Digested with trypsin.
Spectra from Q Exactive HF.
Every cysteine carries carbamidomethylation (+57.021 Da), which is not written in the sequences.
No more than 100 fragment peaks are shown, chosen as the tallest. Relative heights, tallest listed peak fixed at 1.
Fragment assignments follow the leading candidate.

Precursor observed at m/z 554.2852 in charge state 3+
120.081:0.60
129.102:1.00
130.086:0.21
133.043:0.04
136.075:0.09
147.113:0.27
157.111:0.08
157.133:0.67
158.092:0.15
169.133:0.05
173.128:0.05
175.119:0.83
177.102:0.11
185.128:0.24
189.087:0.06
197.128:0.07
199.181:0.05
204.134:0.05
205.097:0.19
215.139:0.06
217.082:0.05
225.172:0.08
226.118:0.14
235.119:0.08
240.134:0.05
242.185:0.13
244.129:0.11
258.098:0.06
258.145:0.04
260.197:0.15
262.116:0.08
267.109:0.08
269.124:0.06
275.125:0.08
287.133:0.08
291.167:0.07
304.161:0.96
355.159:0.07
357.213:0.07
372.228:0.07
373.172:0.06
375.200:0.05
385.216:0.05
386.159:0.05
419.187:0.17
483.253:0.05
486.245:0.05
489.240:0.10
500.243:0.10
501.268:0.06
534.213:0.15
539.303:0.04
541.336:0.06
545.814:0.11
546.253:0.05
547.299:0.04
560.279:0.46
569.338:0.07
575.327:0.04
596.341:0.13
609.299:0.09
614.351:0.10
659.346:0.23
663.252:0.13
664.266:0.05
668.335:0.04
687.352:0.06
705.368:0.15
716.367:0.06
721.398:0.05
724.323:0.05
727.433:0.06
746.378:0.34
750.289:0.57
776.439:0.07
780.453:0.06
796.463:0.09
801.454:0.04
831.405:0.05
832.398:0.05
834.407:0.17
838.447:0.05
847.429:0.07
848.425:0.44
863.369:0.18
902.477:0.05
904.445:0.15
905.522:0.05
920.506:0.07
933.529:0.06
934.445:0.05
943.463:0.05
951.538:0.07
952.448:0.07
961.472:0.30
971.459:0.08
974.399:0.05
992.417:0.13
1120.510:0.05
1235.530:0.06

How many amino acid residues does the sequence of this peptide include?
14 residues long.

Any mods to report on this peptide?
No, there is none to report.

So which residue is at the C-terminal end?
That is arginine (R).

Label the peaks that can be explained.
175.119 y1; 304.161 y2; 419.187 y3; 534.213 y4; 663.252 y5; 750.289 y6; 863.369 y7; 992.417 y8; 1120.510 y9; 1235.530 y10; 185.128 b2; 541.336 b5; 158.092 y1-NH3; 287.133 y2-NH3; 974.399 y8-H2O; 780.453 b7-H2O; 157.133 a2; 355.159 internal DKE-H2O; 357.213 internal LKD; 373.172 internal DKE; 501.268 internal KDKE

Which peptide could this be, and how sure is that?
1. ALLKDKEISEDDER	high, 99%
Probably co-isolated: FGGTSVANAER (2+), giving 205.097 b2; 262.116 b3; 375.200 y3; 489.240 y4; 560.279 y5; 659.346 y6; 746.378 y7; 847.429 y8; 904.445 y9; 961.472 y10